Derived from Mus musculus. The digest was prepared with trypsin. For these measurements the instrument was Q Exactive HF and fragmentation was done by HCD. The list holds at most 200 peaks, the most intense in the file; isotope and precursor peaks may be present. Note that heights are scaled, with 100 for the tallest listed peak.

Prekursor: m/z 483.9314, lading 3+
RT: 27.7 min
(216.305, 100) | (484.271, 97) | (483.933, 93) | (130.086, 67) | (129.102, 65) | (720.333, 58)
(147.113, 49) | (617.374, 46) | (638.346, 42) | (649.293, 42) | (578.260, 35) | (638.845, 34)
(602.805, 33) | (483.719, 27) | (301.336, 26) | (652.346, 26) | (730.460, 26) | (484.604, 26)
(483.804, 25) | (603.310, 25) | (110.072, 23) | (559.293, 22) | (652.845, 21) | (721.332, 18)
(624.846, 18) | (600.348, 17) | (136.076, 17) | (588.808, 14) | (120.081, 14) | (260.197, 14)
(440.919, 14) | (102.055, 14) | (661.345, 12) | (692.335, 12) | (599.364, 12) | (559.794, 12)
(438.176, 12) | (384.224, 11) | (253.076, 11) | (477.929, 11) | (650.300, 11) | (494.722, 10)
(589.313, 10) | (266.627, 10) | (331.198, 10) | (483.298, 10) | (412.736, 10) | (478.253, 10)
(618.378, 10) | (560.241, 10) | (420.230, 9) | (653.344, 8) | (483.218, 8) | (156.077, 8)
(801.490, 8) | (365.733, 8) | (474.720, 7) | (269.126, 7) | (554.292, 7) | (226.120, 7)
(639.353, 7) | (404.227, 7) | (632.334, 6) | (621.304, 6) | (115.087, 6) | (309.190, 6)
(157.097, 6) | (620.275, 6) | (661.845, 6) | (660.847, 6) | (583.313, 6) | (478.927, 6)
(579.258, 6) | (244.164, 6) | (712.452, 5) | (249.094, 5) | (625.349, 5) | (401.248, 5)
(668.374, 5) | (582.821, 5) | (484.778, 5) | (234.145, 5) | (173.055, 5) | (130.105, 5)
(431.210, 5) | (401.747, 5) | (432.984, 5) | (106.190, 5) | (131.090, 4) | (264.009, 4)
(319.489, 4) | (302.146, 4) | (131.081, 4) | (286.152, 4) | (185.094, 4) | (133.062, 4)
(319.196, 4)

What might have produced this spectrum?
ERYEAAIQRSVK - secure, 99%

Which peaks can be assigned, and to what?
a(1) (102.06); y(1)-H2O (129.10); y(1)-NH3 (130.09); y(1)-H2O M+1 (130.11); y(1)-NH3 M+1 (131.09); Imm-Y (136.08); y(1) (147.11); b(2)-NH3 (269.13); b(2) (286.15); y(5)^2 (309.19); y(6)^2 (365.73); int(AAIQ) (384.22); y(7)^2 (401.25); y(7)^2 M+1 (401.75); b(3)-H2O (431.21); y(11)^3 (440.92); p-H2O^3 (477.93); p-NH3^3 (478.25); p^3 (483.93); p^3 M+1 (484.27); p^3 M+2 (484.60); b(9)^2 (559.29); b(9)^2 M+1 (559.79); b(4)-H2O (560.24); b(4) (578.26); b(4) M+1 (579.26); y(10)^2 (582.82); y(5)-H2O (599.36); y(5)-NH3 (600.35); b(10)^2 (602.81); b(10)^2 M+1 (603.31); y(5) (617.37); y(5) M+1 (618.38); a(5) (621.30); b(5) (649.29); b(5) M+1 (650.30); b(11)^2 (652.35); b(11)^2 M+1 (652.85); b(11)^2 M+2 (653.34); a(6) (692.34); y(6)-H2O (712.45); b(6) (720.33); b(6) M+1 (721.33); y(6) (730.46); y(7) (801.49)